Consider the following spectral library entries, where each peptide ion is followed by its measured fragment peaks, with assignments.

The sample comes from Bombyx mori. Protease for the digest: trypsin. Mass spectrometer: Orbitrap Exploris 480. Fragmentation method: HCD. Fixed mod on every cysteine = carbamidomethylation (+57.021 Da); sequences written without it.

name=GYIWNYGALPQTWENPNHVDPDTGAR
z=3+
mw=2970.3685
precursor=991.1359
# peak_mz	RelativeIntensity (%)	label
214.099	4
221.094	25	b(2)
226.120	14	PQ internal
242.152	5	GAL internal
250.121	4	NY-CO internal
272.178	5	IW-CO internal
278.115	8	NY internal
284.105	10
289.158	4
292.131	9	YGA internal
300.173	7	IW internal
301.132	12	WN internal
309.158	5	PQT-H2O internal
327.169	11	PQT internal
334.179	19	b(3)
335.137	10	NYG internal
389.146	4
403.201	4
404.228	40	y(4)
406.173	9	NYGA internal
414.216	5	IWN internal
448.285	6
476.193	5
502.232	3	y(5)-NH3
504.189	5
519.260	4	y(5)
520.260	9	b(4)
589.282	5
616.309	100	y(6)
634.305	4	b(5)
642.293	6	PQTWE internal
731.337	18	y(7)
732.320	6
752.345	4
756.337	7	PQTWEN internal
780.342	5	b(6)-NH3
797.369	5	b(6)
830.407	9	y(8)
854.894	5	y(15)++
855.395	7	y(15)++ iso1
908.404	4	b(8)-NH3
958.447	4	y(17)-H2O++
958.942	10	y(17)-NH3++
967.453	52
1021.489	3	b(9)-NH3
1023.997	8	y(18)++
1024.494	12	y(18)++ iso1
1088.034	11	y(20)++
1088.523	17
1161.549	5	y(11)-NH3
1169.559	6	y(21)++
1170.058	10	y(21)++ iso1
1178.566	29	y(11)
1226.579	4	y(22)++
1227.077	7	b(21)++
1292.610	15	y(12)
1318.594	15
1421.656	9	y(13)
1530.673	4
1531.673	4
1559.737	5
1607.737	7	y(14)
1708.792	5	y(15)
1933.911	12	y(17)
Assignment confidence: 0.98

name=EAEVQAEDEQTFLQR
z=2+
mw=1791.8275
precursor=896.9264
# peak_mz	RelativeIntensity (%)	label
155.082	13
169.098	7
173.093	15	a(2)
175.120	30	y(1)
183.078	26	b(2)-H2O
183.113	10
200.105	6	QA internal
201.088	32	b(2)
201.124	7	EV-CO internal
211.109	9	EV-H2O internal
228.136	15	VQ internal
229.118	10	EV internal
244.167	9
284.126	17
301.155	20
303.179	16	y(2)
312.121	38	b(3)-H2O
322.190	13
329.147	7	QAE internal
330.132	62	b(3)
339.166	7	EVQ-H2O internal
351.206	6
357.181	5	EVQ internal
365.183	8
383.197	12
401.212	6
411.191	14	b(4)-H2O
416.180	11
416.264	17	y(3)
427.220	20
428.216	6	AEVQ internal
429.201	10	b(4)
454.307	6
464.291	8
466.235	6
484.244	12
539.249	6	b(5)-H2O
557.264	7	b(5)
563.335	15	y(4)
579.319	14
597.335	29
610.291	6	b(6)-H2O
664.384	20	y(5)
710.323	10
711.295	13
727.369	13
765.423	9
792.445	18	y(6)
832.478	9
852.388	9
869.375	14
878.431	15
879.398	20
880.442	6
921.484	28	y(7)
1036.513	42	y(8)
1147.547	9	y(9)-H2O
1165.558	53	y(9)
1218.596	5
1236.594	100	y(10)
1346.645	14	y(11)-H2O
1347.631	29	y(11)-NH3
1364.654	57	y(11)
1463.729	17	y(12)
Assignment confidence: 0.99

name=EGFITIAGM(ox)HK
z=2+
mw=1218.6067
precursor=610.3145
# peak_mz	RelativeIntensity (%)	label
129.103	47	y(1)-H2O
130.087	19	y(1)-NH3
136.077	73
141.103	12
143.119	22
147.114	30	y(1)
155.082	8
159.078	8	a(2)
167.081	9
169.062	22	b(2)-H2O
169.099	8
171.114	15
175.121	16
184.109	9
187.073	63	b(2)
187.145	19
192.103	18
195.090	12
197.130	11
199.182	13
214.102	8
215.140	18
229.157	9
233.167	24
237.124	16
247.110	8
266.163	16	y(2)-H2O
284.174	39	y(2)
288.137	17
306.147	8	a(3)
316.128	12	b(3)-H2O
333.156	11
334.142	69	b(3)
351.169	10
355.073	10
401.222	21
419.232	12	GFIT internal
424.234	15	y(4)-CH4SO
477.262	8
488.232	31	y(4)
495.272	40	y(5)-CH4SO
512.255	17
530.265	23	b(5)-H2O
559.270	64	y(5)
560.266	11
601.318	28
608.357	34	y(6)-CH4SO
672.354	42	y(6)
691.395	11
709.404	85	y(7)-CH4SO
734.392	8
755.393	8	y(7)-H2O
773.403	100	y(7)
804.489	7
822.490	25	y(8)-CH4SO
825.465	9
886.490	22	y(8)
919.535	9
938.555	8
954.493	9
960.486	23
993.516	11
1048.581	12
1050.582	13
Assignment confidence: 0.99

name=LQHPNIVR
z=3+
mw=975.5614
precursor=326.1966
# peak_mz	RelativeIntensity (%)	label
102.056	64
110.072	85	H immonium
112.088	5	R-NH3 immonium
115.088	4
116.072	4
120.082	33
129.103	31
130.087	24
136.077	23
141.104	5
147.114	26
149.073	4
158.094	5	y(1)-NH3
166.062	5
169.135	17
174.993	15
175.120	40	y(1)
176.084	4
183.150	6
185.166	5
195.088	4
197.130	16
212.104	19
213.161	4
217.139	8
220.121	20
221.104	36
227.152	4
228.137	4
231.114	4
234.141	4
248.116	16
249.099	39
260.198	4
264.111	4
266.128	6
274.189	12	y(2)
282.122	12
288.205	18
294.170	4
299.691	7	y(5)++
309.230	6
361.209	4
368.221	4	y(6)++
379.213	6	b(3)
387.275	13	y(3)
390.215	21
423.244	5
423.737	9	y(7)-NH3++
424.245	5
433.251	4
435.274	9
484.293	6	y(4)-NH3
493.218	9
501.317	18	y(4)
512.286	4
521.258	15
536.318	7
546.306	5
578.310	6
581.346	9	y(5)-NH3
584.382	14
598.371	100	y(5)
606.305	12
Assignment confidence: 0.99

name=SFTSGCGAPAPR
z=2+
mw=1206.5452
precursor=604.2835
# peak_mz	RelativeIntensity (%)	label
129.103	13
130.087	5
133.044	5	C(cam) immonium
136.077	51
143.083	3
147.114	9
151.051	11
153.067	7
161.093	6	TS-CO internal
162.092	5
163.051	13
171.078	8	TS-H2O internal
175.120	10	y(1)
181.062	54
186.125	3
189.089	7	TS internal
207.114	100	a(2)
212.139	3
218.061	3	GC internal
228.099	5
231.115	3	FT-H2O internal
233.094	9
235.109	33	b(2)
249.126	4	FT internal
250.120	5
255.147	12	y(2)-NH3
261.089	5
263.138	3
272.174	10	y(2)
278.116	12
290.152	4
292.132	3
294.151	3
318.150	8	b(3)-H2O
322.190	3
327.131	3
336.157	9	b(3)
343.211	4	y(3)
345.219	9
360.238	4
405.176	3	b(4)-H2O
423.240	7	y(4)-NH3
440.265	52	y(4)
450.224	3
511.302	8	y(5)
568.252	33
568.333	20
586.272	8
635.344	4
702.351	5
703.343	3
728.356	24	y(7)
766.345	7
767.337	4
785.378	52	y(8)
798.406	6
854.400	3	y(9)-H2O
865.417	4
866.405	3
872.411	60	y(9)
929.417	6
955.447	3	y(10)-H2O
973.460	53	y(10)
1026.518	18
Assignment confidence: 0.99